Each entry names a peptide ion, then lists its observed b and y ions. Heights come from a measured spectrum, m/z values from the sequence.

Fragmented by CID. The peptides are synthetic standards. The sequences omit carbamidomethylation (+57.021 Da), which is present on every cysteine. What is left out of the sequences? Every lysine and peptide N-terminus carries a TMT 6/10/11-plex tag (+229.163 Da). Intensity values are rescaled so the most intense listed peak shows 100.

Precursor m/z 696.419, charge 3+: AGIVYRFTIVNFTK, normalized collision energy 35
301.207 12 b1+
358.229 7 b2+
376.276 31 y1+
445.276 12 b6++
471.313 10 b3+
475.797 3 y6++
477.323 20 y2+
518.811 3 b7++
526.321 3 y7++
569.335 17 b8++
570.381 14 b4+
599.855 5 y8++
624.392 25 y3+
625.877 24 b9++
675.411 100 b10++
677.906 42 y9++
732.432 29 b11++
733.445 15 b5+
738.435 32 y4+
759.438 7 y10++
805.966 7 b12++
808.972 20 y11++
837.503 22 y5+
856.490 7 b13++
865.514 17 y12++
889.546 2 b6+
894.024 24 y13++
950.587 8 y6+
1051.635 7 y7+
1198.703 5 y8+
1250.746 3 b9+
1349.814 5 b10+

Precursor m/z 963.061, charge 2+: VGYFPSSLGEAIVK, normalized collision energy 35
329.239 8 b1+
376.276 25 y1+
386.260 14 b2+
475.344 24 y2+
549.323 49 b3+
588.428 10 y3+
615.369 3 y10++
659.465 21 y4+
688.903 2 y11++
696.392 72 b4+
770.435 2 y12++
788.508 4 y5+
793.445 2 b5+
798.945 1 y13++
845.529 24 y6+
880.477 6 b6+
967.509 4 b7+
1045.646 8 y8+
1080.593 11 b8+
1132.677 6 y9+
1137.614 3 b9+
1229.730 100 y10+
1266.657 15 b10+
1337.694 11 b11+
1376.799 24 y11+
1450.778 15 b12+
1539.862 4 y12+
1549.846 15 b13+
1596.883 17 y13+

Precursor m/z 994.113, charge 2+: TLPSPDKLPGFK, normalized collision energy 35
331.218 14 b1+
376.276 23 y1+
444.302 33 b2+
523.344 6 y2+
541.355 1 b3+
574.384 44 y6++
580.366 4 y3+
599.366 2 b7++
628.387 13 b4+
655.908 9 b8++
677.418 100 y4+
680.424 17 y8++
704.434 6 b9++
723.940 4 y9++
732.945 4 b10++
772.466 75 y10++
790.502 15 y5+
806.479 11 b11++
829.008 42 y11++
840.466 68 b6+
1147.760 76 y6+
1197.724 17 b7+
1262.787 2 y7+
1310.808 50 b8+
1359.840 23 y8+
1407.861 1 b9+
1446.872 6 y9+
1464.883 2 b10+
1543.925 68 y10+
1611.951 12 b11+
1657.009 9 y11+

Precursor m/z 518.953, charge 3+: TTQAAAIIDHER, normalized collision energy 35
175.119 4 y1+
221.114 9 y3++
278.627 5 y4++
304.162 8 y2+
335.169 20 y5++
391.711 31 y6++
427.230 28 y7++
432.266 4 b2+
441.220 29 y3+
462.749 9 y8++
498.267 8 y9++
556.247 67 y4+
560.324 23 b3+
612.820 3 y11++
626.348 7 b10++
631.361 41 b4+
669.331 100 y5+
690.870 23 b11++
702.398 33 b5+
773.435 82 b6+
782.416 34 y6+
853.453 25 y7+
886.520 21 b7+
924.490 5 y8+
995.527 2 y9+
999.604 2 b8+
1114.631 3 b9+

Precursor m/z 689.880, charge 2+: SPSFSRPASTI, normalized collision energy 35
233.150 2 y2+
317.202 34 b1+
320.182 1 y3+
446.248 31 b6++
483.256 1 y9++
488.271 15 y5+
494.774 1 b7++
501.287 10 b3+
530.293 7 b8++
531.783 5 y10++
573.809 12 b9++
624.333 33 b10++
644.373 5 y6+
648.355 13 b4+
731.405 6 y7+
735.387 8 b5+
878.473 5 y8+
891.489 14 b6+
965.505 4 y9+
1062.558 100 y10+

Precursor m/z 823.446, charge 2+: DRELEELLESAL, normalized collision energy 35
345.197 3 b1+
419.214 2 y4+
501.298 10 b2+
557.801 23 b7++
614.343 36 b8++
630.341 3 b3+
678.864 100 b9++
722.380 93 b10++
743.425 6 b4+
757.899 52 b11++
774.424 1 y7+
872.468 7 b5+
1001.510 9 b6+
1114.594 11 b7+
1227.678 15 b8+
1301.695 5 y11+
1356.721 7 b9+

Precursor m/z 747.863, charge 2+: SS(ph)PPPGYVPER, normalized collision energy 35
317.202 2 b1+
401.214 4 y3+
484.201 15 b2+
500.283 1 y4+
663.346 1 y5+
720.367 2 y6+
914.473 1 y8+
995.444 1 b7+
1011.526 100 y9+
1094.512 5 b8+
1320.607 1 b10+

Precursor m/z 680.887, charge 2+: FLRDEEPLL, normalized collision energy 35
245.186 3 y2+
342.239 12 y3+
377.239 5 b1+
381.229 37 b4++
445.750 35 b5++
471.281 2 y4+
490.323 5 b2+
510.272 100 b6++
558.798 66 b7++
600.324 2 y5+
615.340 70 b8++
646.424 3 b3+
761.451 16 b4+
871.452 4 y7+
890.493 7 b5+
984.536 8 y8+
1019.536 28 b6+
1229.673 3 b8+

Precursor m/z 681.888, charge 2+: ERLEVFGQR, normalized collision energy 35
359.213 15 b1+
360.199 10 y3+
379.224 8 b4++
428.758 3 b5++
502.785 100 y8++
507.267 15 y4+
515.314 23 b2+
530.803 5 b7++
594.832 54 b8++
606.336 72 y5+
628.398 54 b3+
735.378 8 y6+
757.441 59 b4+
848.462 36 y7+
856.509 15 b5+
1003.577 10 b6+
1004.564 15 y8+
1060.599 5 b7+
1188.657 51 b8+

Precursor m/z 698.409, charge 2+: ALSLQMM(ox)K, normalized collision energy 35
301.207 65 b1+
376.276 56 y1+
414.291 86 b2+
491.767 5 y6++
501.323 83 b3+
523.311 25 y2+
548.309 4 y7++
614.407 76 b4+
654.352 66 y3+
742.466 100 b5+
782.410 52 y4+
873.507 73 b6+
895.494 43 y5+
982.526 87 y6+
1020.542 22 b7+
1095.610 58 y7+

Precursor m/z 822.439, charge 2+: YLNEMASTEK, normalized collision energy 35
376.276 77 y1+
393.234 76 b1+
505.318 32 y2+
506.318 61 b2+
606.366 33 y3+
620.361 41 b3+
693.398 94 y4+
749.403 100 b4+
764.435 81 y5+
880.444 66 b5+
895.476 85 y6+
951.481 61 b6+
1024.518 39 y7+
1038.513 19 b7+
1138.561 78 y8+
1139.560 59 b8+
1251.645 85 y9+
1268.603 47 b9+

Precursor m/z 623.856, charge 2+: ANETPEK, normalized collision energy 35
301.207 14 b1+
376.276 33 y1+
415.250 12 b2+
505.318 4 y2+
544.293 57 b3+
602.371 100 y3+
645.341 37 b4+
703.419 44 y4+
832.461 9 y5+
871.436 21 b6+
946.504 22 y6+